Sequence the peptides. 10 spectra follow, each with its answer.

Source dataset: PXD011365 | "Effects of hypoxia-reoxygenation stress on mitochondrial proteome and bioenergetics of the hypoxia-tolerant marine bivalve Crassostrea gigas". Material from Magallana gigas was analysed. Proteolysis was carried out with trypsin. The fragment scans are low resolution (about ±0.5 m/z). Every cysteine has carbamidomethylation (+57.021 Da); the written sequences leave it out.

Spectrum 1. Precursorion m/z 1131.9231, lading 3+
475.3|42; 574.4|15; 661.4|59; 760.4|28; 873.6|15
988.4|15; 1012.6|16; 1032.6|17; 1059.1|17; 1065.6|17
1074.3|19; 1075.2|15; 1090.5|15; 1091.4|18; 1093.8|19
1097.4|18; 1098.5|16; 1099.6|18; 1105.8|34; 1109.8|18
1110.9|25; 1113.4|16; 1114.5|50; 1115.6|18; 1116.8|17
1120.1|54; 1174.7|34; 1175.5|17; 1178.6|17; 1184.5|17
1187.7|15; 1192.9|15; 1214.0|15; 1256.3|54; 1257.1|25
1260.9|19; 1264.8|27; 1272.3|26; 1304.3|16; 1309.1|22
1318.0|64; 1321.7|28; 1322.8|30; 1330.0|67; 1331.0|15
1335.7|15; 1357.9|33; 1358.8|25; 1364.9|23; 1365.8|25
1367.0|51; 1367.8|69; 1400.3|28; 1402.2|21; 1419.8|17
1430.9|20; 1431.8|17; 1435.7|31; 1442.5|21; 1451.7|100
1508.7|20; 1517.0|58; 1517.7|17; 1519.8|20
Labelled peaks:
  475.3 y4
  574.4 y5 +V
  661.4 y6 +S
  760.4 y7 +V
  873.6 y8 +I
  1519.8 y14
  1400.3 y26^2
  1435.7 y27^2 +A
  1517.7 b15
  988.4 b19^2
  1318.0 b25^2
  1367.0 b26^2 +V
  1517.0 b29^2 +SVI
  1065.6 b21-H2O^2
  1187.7 b23-H2O^2
Candidate peptides:
* VVVLLAGTNNYSNTAEEVTDGIMEIVSVIQSK: 0.90
Modifications: none; Intensity explained: 27%; Cleavages seen: 11 of 31; Protein's organism: Magallana gigas

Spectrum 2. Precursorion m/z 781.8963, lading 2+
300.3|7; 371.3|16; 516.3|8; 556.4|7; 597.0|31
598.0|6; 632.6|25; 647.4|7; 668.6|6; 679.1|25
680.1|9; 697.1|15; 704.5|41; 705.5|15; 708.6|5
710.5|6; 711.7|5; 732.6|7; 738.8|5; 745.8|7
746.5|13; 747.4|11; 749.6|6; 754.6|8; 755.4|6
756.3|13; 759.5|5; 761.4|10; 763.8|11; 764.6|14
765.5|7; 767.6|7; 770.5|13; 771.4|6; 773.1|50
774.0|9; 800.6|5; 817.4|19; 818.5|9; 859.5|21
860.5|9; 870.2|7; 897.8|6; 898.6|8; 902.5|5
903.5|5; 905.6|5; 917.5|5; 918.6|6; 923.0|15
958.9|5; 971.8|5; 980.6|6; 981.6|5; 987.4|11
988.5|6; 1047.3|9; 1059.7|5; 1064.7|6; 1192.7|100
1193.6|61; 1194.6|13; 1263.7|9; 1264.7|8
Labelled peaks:
  516.3 y4
  647.4 y5 +M
  704.5 y6 +G
  817.4 y7 +L
  980.6 y8 +Y
  1192.7 y10 +PD
  597.0 y10^2
  1263.7 y11 +A
  632.6 y11^2
  697.1 y12^2 +E
  732.6 y13^2 +A
  300.3 b3 +VAE
  371.3 b4 +A
  746.5 b7 +PDY
  859.5 b8 +L
  773.1 precursor-H2O^2
  705.5 y6+i
  818.5 y7+i
  860.5 b8+i
  1193.6 y10+i
  1264.7 y11+i
Candidate peptides:
* VAEAPDYLGMDIIR: 0.99
Modifications: none; Intensity explained: 59%; Cleavages seen: 9 of 13

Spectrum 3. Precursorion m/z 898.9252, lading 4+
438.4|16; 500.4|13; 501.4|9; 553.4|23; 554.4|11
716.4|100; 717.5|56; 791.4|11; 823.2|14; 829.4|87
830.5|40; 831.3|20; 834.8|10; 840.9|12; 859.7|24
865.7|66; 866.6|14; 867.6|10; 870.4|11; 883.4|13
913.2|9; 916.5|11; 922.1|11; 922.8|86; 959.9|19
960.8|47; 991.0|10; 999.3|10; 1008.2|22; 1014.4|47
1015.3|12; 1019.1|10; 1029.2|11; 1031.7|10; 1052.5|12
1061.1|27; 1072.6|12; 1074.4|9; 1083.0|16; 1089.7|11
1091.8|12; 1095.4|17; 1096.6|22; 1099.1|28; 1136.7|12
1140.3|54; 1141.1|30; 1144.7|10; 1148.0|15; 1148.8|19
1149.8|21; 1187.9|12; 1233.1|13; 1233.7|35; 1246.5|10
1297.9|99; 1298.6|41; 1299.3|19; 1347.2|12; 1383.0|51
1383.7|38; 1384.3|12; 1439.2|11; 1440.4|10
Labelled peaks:
  438.4 y4
  553.4 y5 +D
  716.4 y6 +Y
  829.4 y7 +L
  500.4 y9^2 +VA
  1140.3 b20^2
  1233.1 b22^2 +GE
  1297.9 b23^2 +E
  865.7 b23^3
  1347.2 b24^2 +V
  1383.0 b25^2 +A
  1439.2 b26^2 +L
  1014.4 b27^3 +Y
  1149.8 b31^3
  1031.7 y18^2 or y27^3
  554.4 y5+i
  717.5 y6+i
  830.5 y7+i
Candidate peptides:
* DALNSAMDEELARDEKVFLMGEEVALYDGAYK: 0.90
Modifications: none; Intensity explained: 47%; Cleavages seen: 9 of 31

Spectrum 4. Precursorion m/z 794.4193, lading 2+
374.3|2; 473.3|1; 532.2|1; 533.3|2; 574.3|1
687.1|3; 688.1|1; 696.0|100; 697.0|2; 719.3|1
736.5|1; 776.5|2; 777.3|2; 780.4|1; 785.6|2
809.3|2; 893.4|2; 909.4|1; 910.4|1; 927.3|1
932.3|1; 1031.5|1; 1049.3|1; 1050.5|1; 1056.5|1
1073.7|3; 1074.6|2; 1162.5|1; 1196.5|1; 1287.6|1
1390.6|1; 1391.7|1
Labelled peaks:
  687.1 y6
  785.6 precursor-H2O^2
  688.1 y6+i
Candidate peptides:
* AAVESVQESLTVAQR: 0.90
Modifications: none; Intensity explained: 5%; Cleavages seen: 1 of 14

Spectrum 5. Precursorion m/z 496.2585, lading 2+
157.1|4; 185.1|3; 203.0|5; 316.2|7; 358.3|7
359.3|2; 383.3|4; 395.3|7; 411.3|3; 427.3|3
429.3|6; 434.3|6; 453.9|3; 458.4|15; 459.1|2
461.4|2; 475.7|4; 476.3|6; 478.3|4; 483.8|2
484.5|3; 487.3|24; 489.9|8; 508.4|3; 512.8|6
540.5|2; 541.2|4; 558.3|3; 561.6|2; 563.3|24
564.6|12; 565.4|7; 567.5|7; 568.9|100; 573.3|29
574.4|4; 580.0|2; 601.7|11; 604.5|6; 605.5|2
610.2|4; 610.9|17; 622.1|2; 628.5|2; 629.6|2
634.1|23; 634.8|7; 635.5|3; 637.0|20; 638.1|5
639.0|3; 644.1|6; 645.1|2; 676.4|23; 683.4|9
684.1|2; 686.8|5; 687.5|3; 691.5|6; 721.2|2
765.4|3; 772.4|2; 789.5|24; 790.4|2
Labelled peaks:
  434.3 y3 +TWK
  563.3 y4 +E
  676.4 y5 +L
  789.5 y6 +L
  203.0 b2 +SD
  429.3 b4 +LL
  558.3 b5 +E
  185.1 b2-H2O
  411.3 b4-H2O
  487.3 precursor-H2O^2
  790.4 y6+i
Candidate peptides:
* SDLLETWK: 0.99
Modifications: none; Intensity explained: 23%; Cleavages seen: 4 of 7

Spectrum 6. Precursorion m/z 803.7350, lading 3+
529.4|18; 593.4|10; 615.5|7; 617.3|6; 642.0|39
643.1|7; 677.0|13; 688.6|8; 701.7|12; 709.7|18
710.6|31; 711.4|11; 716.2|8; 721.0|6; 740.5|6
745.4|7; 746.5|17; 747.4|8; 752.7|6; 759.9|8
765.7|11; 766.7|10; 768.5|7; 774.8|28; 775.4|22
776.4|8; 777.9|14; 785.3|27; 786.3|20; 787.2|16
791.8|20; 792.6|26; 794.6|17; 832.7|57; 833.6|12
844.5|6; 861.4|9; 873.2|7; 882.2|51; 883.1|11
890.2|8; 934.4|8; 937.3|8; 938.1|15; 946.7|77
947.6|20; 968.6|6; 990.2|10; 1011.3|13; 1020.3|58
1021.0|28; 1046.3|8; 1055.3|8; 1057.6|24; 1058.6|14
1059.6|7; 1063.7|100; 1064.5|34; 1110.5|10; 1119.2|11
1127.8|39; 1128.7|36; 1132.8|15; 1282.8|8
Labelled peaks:
  832.7 y8
  1057.6 y10 +PQ
  593.4 y11^2 +K
  1282.8 y12 +P
  642.0 y12^2
  710.6 y13^2 +H
  775.4 y14^2 +E
  882.2 y16^2 +VD
  946.7 y17^2 +E
  1020.3 y18^2 +F
  1063.7 y19^2 +S
  709.7 y19^3
  752.7 y20^3 +E
  746.5 b7
  861.4 b8 +D
  1127.8 b10 +EH
  677.0 b12^2 +PK
  873.2 y16-H2O^2
  747.4 b7+i
  833.6 y8+i
  1058.6 y10+i
Candidate peptides:
* GPESFEVDEHPKPQTTLEGLAK: 0.99
Modifications: none; Intensity explained: 52%; Cleavages seen: 12 of 21

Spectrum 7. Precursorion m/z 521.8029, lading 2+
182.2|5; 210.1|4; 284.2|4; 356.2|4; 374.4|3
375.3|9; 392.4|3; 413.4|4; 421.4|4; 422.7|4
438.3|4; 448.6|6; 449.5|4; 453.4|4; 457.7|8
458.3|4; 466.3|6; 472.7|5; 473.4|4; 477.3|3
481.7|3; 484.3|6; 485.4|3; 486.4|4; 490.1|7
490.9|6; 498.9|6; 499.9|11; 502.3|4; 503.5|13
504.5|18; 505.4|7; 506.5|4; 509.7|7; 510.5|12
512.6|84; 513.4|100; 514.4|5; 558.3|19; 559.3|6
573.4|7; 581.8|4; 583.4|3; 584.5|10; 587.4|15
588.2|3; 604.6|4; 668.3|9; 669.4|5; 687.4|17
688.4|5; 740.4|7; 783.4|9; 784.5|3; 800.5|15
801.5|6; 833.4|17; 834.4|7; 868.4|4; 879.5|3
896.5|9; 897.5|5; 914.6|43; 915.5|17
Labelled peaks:
  374.4 y3 +NLK
  502.3 y4 +Q
  573.4 y5 +A
  687.4 y6 +N
  800.5 y7 +I
  914.6 y8 +N
  457.7 y8^2
  783.4 b7
  896.5 b8 +L
  484.3 y4-H2O
  879.5 b8-NH3
  512.6 precursor-H2O^2
  688.4 y6+i
  784.5 b7+i
  801.5 y7+i
  915.5 y8+i
Candidate peptides:
* KNINAQNLK: 0.99
Modifications: none; Intensity explained: 37%; Cleavages seen: 8 of 8

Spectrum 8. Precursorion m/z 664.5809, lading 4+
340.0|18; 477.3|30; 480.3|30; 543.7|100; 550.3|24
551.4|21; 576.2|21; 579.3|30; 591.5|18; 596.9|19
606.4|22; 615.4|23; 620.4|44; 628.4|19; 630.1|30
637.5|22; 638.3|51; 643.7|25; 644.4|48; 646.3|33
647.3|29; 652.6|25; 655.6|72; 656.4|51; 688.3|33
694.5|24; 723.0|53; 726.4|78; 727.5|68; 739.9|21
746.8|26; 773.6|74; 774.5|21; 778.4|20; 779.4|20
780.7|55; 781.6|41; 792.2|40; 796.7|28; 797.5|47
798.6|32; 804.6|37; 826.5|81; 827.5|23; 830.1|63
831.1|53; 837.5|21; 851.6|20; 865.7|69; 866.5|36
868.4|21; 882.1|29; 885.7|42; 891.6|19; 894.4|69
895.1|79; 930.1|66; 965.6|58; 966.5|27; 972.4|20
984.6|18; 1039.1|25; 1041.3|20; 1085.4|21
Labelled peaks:
  480.3 y4
  579.3 y5 +V
  726.4 y6 +F
  797.5 y7 +A
  723.0 y12^2
  773.6 y13^2 +T
  830.1 y14^2 +L
  894.4 y15^2 +E
  596.9 y15^3
  868.4 b7
  606.4 b10^2 +ELT
  792.2 b13^2 +QDK
  865.7 b14^2 +F
  930.1 b15^2 +E
  620.4 b15^3
  965.6 b16^2 +A
  1039.1 b17^2 +F
  779.4 y7-H2O
  798.6 y7+i
Candidate peptides:
* KTEYCSVELTQDKFEAFVYAVK: 0.99
Modifications: only the fixed ones; Intensity explained: 36%; Cleavages seen: 10 of 21

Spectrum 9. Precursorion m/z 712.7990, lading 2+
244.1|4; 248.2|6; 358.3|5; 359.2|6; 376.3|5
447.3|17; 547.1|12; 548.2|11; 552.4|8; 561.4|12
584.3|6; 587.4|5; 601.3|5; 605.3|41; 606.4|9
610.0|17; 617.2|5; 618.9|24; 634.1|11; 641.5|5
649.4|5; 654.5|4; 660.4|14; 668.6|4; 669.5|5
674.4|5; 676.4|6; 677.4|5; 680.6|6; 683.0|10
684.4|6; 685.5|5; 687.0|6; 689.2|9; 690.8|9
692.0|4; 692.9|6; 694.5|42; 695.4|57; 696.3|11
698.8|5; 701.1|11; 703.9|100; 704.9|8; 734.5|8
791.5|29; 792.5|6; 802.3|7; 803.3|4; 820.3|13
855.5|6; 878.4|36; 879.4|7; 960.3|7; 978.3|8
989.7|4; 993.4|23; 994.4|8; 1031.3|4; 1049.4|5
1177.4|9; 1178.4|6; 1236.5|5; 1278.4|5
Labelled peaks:
  248.2 y2 +TK
  376.3 y3 +Q
  447.3 y4 +A
  605.3 y6 +GT
  734.5 y7 +E
  791.5 y8 +G
  878.4 y9 +S
  993.4 y10 +D
  561.4 y11^2 +Q
  1236.5 y12 +D
  618.9 y12^2
  684.4 y13^2 +M
  547.1 b5
  634.1 b6 +S
  820.3 b8 +GE
  978.3 b10 +GT
  1049.4 b11 +A
  1177.4 b12 +Q
  1278.4 b13 +T
  358.3 y3-H2O
  587.4 y6-H2O
  610.0 y12-H2O^2
  617.2 b6-NH3
  802.3 b8-H2O
  960.3 b10-H2O
  1031.3 b11-H2O
  703.9 precursor-H2O^2
  606.4 y6+i
  792.5 y8+i
  879.4 y9+i
  994.4 y10+i
  1178.4 b12+i
Candidate peptides:
* GMDQDSGEGTAQTK: 0.99
Modifications: none; Intensity explained: 61%; Cleavages seen: 12 of 13; Protein's organism: Magallana gigas

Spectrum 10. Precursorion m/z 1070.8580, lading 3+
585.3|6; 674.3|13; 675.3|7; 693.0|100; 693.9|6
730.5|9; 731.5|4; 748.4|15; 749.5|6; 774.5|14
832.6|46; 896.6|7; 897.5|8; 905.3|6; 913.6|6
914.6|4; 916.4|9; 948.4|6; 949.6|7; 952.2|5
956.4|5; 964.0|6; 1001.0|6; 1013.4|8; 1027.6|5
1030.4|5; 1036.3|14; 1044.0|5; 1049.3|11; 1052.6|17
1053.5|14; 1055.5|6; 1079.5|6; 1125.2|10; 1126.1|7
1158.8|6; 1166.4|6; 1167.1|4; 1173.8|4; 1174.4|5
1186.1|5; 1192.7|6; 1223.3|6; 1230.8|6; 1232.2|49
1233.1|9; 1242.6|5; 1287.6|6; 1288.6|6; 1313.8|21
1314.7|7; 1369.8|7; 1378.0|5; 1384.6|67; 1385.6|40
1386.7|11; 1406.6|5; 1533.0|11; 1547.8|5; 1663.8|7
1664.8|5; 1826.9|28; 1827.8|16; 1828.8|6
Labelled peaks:
  948.4 y8
  1287.6 y11 +PEL
  1384.6 y12 +P
  693.0 y12^2
  1547.8 y13 +Y
  774.5 y13^2
  956.4 y16^2 +SNY
  1232.2 y21^2
  1313.8 y22^2 +Y
  585.3 b6
  748.4 b7 +Y
  1663.8 b15
  832.6 b15^2
  1826.9 b16 +Y
  1533.0 b27^2
  730.5 b7-H2O
  731.5 b7-H2O+i
  749.5 b7+i
  1385.6 y12+i
  1664.8 b15+i
  1827.8 b16+i
Candidate peptides:
* LTGTVLYPDPEISNYYPPELSDEEIDLK: 0.90
Modifications: none; Intensity explained: 60%; Cleavages seen: 8 of 27; Protein's organism: Magallana gigas